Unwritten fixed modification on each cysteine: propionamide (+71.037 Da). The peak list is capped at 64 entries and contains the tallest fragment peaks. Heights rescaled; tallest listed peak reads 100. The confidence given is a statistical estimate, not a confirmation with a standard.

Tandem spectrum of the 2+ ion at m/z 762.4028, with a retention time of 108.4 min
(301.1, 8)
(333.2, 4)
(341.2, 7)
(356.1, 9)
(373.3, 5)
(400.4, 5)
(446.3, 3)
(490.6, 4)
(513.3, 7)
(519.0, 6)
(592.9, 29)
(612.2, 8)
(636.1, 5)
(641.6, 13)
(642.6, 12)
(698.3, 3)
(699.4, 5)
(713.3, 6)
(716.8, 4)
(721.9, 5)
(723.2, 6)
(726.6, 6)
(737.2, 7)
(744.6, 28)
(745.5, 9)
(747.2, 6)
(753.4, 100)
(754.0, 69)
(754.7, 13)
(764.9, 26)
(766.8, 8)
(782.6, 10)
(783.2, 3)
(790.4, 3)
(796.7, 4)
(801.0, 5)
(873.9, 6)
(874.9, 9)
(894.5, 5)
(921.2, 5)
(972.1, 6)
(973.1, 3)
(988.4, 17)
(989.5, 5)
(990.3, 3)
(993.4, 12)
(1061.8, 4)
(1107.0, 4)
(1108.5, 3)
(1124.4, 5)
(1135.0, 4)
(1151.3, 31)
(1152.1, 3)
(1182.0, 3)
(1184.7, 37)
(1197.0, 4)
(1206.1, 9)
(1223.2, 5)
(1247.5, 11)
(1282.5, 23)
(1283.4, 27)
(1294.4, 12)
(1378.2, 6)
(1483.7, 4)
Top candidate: QIMYNDFVIVGPK (firm, 99%)
Modifications: none
Formula: C71H110N16O19S
Precursor mass error: +3.7 ppm
Share of listed intensity explained: 40%
Backbone bonds with an ion: 9 of 12
Protein match: Substrate-binding domain-containing protein (Defa_04220, A0ABQ0E5D1)
Protein's organism: Desulfovibrio falkowii
Neutral mass: 1522.791 Da
Stretches of unproven order: N5-D6, G11-K13
Peak labels: 301.1 = y3 | 356.1 = b3-NH3 | 513.3 = y5 | 519.0 = b4-NH3 | 612.2 = y6 | 641.6 = y11++ | 698.3 = y12++ | 737.2 = a6 | 747.2 = b6-H2O | 753.4 = precursor-H2O++ | 764.9 = b6 | 988.4 = y9 | 989.5 = y9 isotope | 993.4 = b8-H2O | 1124.4 = b9 | 1151.3 = y10 | 1282.5 = y11

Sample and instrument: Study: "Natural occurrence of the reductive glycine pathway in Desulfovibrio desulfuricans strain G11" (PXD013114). The origin of the sample is Desulfovibrio falkowii. Recorded for this sample: strain: G11 (DSM 7057); material: cells; medium: heterotrophic (acetate/H2/CO2/sulphate); time: late exponential phase. The protease used was trypsin. Instrument and fragmentation method: LTQ Orbitrap, CID. Fragment m/z values are accurate only to about 0.5.